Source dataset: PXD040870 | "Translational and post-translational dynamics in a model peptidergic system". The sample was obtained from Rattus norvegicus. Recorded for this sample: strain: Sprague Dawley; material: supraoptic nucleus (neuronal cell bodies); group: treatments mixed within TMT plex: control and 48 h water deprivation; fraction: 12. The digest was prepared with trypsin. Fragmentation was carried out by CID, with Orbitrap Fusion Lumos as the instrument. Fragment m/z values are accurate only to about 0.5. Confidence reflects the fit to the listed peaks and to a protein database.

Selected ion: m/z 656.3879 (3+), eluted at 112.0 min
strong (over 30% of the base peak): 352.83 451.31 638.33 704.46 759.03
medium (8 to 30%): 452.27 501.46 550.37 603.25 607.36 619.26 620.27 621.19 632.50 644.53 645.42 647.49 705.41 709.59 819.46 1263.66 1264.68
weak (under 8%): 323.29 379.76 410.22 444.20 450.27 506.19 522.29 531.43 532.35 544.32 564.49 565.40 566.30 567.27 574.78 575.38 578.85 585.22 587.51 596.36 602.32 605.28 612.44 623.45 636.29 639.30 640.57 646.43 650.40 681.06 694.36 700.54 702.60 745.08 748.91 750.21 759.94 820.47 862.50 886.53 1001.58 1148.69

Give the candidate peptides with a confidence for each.
(+304.21)-GVAILQDFDPGVK(+304.21) - 0.99

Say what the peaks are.
451.31 is y1; 550.37 is y2; 607.36 is y3; 704.46 is y4; 352.83 is y4²⁺; 819.46 is y5; 410.22 is y5²⁺; 605.28 is y8²⁺; 645.42 is b4; 886.53 is b6; 1001.58 is b7; 501.46 is b7²⁺; 1148.69 is b8; 574.78 is b8²⁺; 1263.66 is b9; 632.50 is b9²⁺; 759.03 is b12²⁺; 709.59 is b11²⁺ or y10-H2O²⁺; 452.27 is y1+i; 646.43 is b4+i; 705.41 is y4+i; 820.47 is y5+i; 1264.68 is b9+i

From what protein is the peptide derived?
Ankyrin repeat domain-containing protein 16 (Ankrd16, Q499M5), residues 357 to 369.

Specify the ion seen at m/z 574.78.
Ion b8²⁺ is the peak at m/z 574.78: the first 8 residues (GVAILQDF), charge 2+.

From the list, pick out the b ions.
b4, b6, b7, b8, b9 and b12.

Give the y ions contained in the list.
y1, y2, y3, y4, y5 and y8.